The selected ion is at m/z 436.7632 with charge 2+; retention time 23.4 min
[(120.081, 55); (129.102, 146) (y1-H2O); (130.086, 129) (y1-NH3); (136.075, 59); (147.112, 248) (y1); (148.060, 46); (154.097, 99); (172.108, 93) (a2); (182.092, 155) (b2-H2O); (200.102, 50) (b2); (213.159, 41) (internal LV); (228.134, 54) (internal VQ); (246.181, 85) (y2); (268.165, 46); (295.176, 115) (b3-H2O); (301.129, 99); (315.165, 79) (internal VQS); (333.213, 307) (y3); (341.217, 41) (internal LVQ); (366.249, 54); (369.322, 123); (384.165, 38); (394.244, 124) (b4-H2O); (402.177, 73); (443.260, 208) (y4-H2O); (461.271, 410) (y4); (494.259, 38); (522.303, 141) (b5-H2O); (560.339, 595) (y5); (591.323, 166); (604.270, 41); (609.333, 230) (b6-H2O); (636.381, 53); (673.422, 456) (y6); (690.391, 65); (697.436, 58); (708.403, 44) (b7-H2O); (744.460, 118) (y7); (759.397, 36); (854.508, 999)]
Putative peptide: QALVQSVK
Match confidence: 0.99
Modified residues: none | Molecular formula: C38H69N11O12 | Theoretical neutral mass: 871.5127 Da | Mass error: -1.0 ppm | Matched intensity: 64% | Bond coverage: 7 of 7 | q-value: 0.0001 | Neutral mass: 871.512 Da

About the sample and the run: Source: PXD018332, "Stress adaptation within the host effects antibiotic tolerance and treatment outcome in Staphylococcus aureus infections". The analysed material came from Staphylococcus aureus. Recorded for this sample: extract: insoluble protein fraction, trypsin digest. enzyme=trypsin. Note that the instrument was Q Exactive.